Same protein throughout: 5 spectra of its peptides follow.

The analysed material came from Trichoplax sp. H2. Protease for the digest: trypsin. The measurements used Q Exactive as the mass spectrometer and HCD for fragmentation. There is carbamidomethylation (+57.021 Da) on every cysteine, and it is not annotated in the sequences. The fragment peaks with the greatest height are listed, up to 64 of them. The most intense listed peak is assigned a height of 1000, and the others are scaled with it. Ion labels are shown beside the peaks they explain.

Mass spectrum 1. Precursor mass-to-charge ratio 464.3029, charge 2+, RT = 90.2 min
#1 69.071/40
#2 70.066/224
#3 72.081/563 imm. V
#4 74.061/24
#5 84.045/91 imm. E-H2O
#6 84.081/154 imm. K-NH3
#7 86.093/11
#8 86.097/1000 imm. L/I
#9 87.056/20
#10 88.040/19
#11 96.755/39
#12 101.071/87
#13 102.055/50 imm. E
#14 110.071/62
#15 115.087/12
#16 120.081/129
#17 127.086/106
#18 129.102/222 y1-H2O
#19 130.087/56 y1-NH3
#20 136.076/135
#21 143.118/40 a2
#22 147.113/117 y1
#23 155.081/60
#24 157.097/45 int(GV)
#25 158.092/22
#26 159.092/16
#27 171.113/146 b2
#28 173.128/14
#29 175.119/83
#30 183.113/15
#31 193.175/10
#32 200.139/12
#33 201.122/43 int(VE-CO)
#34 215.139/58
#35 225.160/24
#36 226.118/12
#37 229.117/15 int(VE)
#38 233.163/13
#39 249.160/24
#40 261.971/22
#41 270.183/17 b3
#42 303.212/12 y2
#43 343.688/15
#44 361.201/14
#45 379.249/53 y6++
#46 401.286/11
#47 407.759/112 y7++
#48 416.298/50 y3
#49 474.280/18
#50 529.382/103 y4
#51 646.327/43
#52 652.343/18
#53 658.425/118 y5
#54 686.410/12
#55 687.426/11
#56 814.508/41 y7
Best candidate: IGVEIIRK [very high, 99%]

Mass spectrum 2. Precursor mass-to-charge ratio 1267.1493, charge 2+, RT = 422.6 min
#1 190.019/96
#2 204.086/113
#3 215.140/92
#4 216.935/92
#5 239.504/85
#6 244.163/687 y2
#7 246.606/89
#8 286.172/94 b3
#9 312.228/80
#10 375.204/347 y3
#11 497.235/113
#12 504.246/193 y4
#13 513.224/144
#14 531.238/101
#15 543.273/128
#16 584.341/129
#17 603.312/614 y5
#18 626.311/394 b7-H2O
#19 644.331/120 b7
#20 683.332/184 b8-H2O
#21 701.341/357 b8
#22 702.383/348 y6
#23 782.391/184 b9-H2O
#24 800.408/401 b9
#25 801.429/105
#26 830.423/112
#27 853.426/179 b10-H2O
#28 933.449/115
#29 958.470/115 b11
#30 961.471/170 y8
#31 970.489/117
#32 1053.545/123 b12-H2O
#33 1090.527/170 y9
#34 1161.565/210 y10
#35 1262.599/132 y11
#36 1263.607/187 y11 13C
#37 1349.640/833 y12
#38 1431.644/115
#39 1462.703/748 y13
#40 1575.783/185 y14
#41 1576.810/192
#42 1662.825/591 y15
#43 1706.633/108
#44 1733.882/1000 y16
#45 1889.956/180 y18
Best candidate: TAITDAAGVASLLSTAECVVVEMPK [very high, 99%]

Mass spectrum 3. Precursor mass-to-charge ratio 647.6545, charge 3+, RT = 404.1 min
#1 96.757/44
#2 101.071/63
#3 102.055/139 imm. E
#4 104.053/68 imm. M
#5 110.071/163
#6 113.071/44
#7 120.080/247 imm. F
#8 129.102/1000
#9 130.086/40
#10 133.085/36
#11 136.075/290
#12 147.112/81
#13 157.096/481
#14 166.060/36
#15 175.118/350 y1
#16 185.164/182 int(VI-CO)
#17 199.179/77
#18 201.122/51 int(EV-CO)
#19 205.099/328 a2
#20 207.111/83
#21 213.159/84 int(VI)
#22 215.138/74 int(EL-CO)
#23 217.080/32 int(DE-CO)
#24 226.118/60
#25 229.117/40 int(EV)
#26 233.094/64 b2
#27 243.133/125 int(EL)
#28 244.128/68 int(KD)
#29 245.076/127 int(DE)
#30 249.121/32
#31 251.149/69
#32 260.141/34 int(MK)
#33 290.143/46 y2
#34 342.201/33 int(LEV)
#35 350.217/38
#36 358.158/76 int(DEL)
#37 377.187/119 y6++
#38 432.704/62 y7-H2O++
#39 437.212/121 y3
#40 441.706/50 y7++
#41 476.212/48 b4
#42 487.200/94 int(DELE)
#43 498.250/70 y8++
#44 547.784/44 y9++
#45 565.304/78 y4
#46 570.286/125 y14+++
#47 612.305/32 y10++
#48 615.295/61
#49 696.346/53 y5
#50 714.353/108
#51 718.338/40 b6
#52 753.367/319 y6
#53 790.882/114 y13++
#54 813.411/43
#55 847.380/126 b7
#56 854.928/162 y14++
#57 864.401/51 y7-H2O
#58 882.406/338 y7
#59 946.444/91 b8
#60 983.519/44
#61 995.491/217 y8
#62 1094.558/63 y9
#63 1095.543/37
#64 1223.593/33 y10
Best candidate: TMKDELEVIEGMKFDR [very high, 99%]

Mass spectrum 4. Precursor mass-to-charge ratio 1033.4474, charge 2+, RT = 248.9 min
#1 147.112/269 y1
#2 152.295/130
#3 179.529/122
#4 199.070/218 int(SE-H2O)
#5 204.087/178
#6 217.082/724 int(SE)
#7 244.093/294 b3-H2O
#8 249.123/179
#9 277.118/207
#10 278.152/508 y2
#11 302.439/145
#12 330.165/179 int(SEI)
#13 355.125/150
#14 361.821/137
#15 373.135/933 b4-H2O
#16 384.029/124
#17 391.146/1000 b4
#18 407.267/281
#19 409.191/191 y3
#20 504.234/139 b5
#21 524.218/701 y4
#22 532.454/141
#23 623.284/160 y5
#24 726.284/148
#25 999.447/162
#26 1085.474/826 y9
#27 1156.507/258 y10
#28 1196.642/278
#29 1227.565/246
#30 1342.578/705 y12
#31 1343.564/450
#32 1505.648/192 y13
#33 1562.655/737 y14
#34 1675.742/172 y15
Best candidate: SSSEIGYDAASNNFVDMMK [very high, 99%]

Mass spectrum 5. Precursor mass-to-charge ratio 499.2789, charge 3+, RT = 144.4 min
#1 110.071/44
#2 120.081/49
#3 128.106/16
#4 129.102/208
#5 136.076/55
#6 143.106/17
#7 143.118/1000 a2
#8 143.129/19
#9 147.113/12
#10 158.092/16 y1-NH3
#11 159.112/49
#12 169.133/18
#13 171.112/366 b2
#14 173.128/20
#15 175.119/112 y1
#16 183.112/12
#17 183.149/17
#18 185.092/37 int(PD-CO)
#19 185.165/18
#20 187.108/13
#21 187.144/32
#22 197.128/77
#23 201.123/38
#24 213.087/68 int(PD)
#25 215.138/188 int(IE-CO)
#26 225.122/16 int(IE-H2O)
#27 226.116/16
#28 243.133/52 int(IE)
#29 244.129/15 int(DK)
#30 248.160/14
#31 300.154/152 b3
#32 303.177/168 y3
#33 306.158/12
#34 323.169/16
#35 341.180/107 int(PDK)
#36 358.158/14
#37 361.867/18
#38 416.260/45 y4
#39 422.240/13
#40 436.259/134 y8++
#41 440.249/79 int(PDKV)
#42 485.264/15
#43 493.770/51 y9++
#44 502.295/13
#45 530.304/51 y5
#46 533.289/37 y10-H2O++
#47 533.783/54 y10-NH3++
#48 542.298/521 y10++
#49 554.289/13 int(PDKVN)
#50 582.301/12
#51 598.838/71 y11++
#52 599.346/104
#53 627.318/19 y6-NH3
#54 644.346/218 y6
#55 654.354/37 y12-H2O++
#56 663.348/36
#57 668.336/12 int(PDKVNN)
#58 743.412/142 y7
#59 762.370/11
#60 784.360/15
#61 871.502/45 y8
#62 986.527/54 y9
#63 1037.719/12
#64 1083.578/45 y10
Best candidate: GIELPDKVNNIGAR [very high, 99%]

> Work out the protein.
Heat shock protein 60 (TRIADDRAFT_54071, B3RR11, Trichoplax adhaerens).

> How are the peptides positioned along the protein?
GIELPDKVNNIGAR (84-97), TMKDELEVIEGMKFDR (207-222), IGVEIIRK (464-471), SSSEIGYDAASNNFVDMMK (498-516), TAITDAAGVASLLSTAECVVVEMPK (528-552).

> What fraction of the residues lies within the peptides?
In residues: 82 of 578, or 14%.